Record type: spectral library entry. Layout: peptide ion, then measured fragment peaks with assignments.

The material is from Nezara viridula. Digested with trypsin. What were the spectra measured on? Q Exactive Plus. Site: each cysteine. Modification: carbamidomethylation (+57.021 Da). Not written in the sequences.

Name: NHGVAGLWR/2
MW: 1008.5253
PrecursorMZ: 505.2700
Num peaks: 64
70.066 34
72.081 47 Imm-V
84.045 7
84.081 13
86.097 100 Imm-L/I
110.071 26 Imm-H
120.081 17
129.102 17
130.065 6
130.086 8
136.076 18
141.102 7
143.118 30
147.113 15
159.092 10 Imm-W
171.113 9
175.119 16 y(1)
189.087 11
199.181 15
201.123 51
204.134 11
212.103 6
217.082 9
224.115 4 a(2)
227.175 9
229.118 31
233.165 8
235.083 25 b(2)-NH3
252.109 28 b(2)
272.172 6
278.152 3
292.103 5 b(3)-NH3
309.130 8 b(3)
317.219 6
367.170 9
381.699 3
391.233 8
397.257 6
411.199 6
418.995 6
420.750 59
448.248 17 y(8)^2
453.239 5
458.233 3
479.237 18 b(5)
487.752 15
488.246 24
496.760 15 prec-NH3^2
508.289 6
524.283 9
531.300 7 y(4)
534.261 6
536.281 7
602.340 16 y(5)
629.396 7
681.334 12
682.392 34
701.406 7 y(6)
743.437 12
749.354 6
758.431 51 y(7)
781.474 11
794.418 6
840.488 14
Confidence: 0.99

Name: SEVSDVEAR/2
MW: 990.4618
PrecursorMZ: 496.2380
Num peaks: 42
70.066 3
72.081 33 Imm-V
74.061 1
84.045 1 Imm-E-H2O
84.081 1
86.097 17
102.055 5 Imm-E
104.053 1
110.071 1
126.055 7
129.102 2
131.118 4
136.075 2
154.050 10
159.112 4 int VS-CO
171.076 12
175.119 9 y(1)
187.108 6 int VS
189.087 62 a(2)
199.071 2 b(2)-H2O
201.123 4
217.082 100 b(2)
246.129 1
246.156 15 y(2)
270.144 1
274.120 5
302.135 3 int VSD
316.150 7 b(3)
375.198 9 y(3)
413.165 1
434.212 2
446.746 1
463.717 2
474.267 21 y(4)
589.293 21 y(5)
620.263 8
676.325 80 y(6)
719.331 10
757.383 2 y(7)-H2O
758.373 2 y(7)-NH3
775.393 57 y(7)
879.360 3
Confidence: 0.99

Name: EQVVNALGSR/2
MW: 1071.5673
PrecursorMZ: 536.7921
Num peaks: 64
84.045 17 Imm-E-H2O
84.081 16
86.097 38 Imm-L/I
87.056 8 Imm-N
91.058 3
102.055 17 a(1)
104.053 3
110.071 15
120.080 17
129.066 27
129.102 18
130.086 9
136.076 13
147.076 10
147.112 17
149.044 10
167.055 23
171.148 11 int VV-CO
175.119 27 y(1)
185.164 7
195.039 3
199.143 4 int VV
212.102 10
213.050 9
214.118 3 int VN
239.094 8
240.097 61 b(2)-H2O
241.081 10 b(2)-NH3
244.165 19
258.108 37 b(2)
267.114 6
281.051 10
299.061 100
302.144 4 y(3)-NH3
305.160 16
311.171 26
319.172 36 y(3)
327.092 9
339.166 46 b(3)-H2O
344.975 9
357.176 10 b(3)
359.026 14
396.113 3
406.243 10
410.238 6
415.036 35
421.257 18
432.256 19 y(4)
438.234 8 b(4)-H2O
503.107 10
503.294 27 y(5)
519.259 4
528.288 4
600.310 7 y(6)-NH3
617.336 83 y(6)
623.311 9 b(6)-H2O
660.332 9
676.342 3
716.403 80 y(7)
727.366 8
746.376 9
777.390 6
811.470 3
815.471 57 y(8)
Confidence: 0.99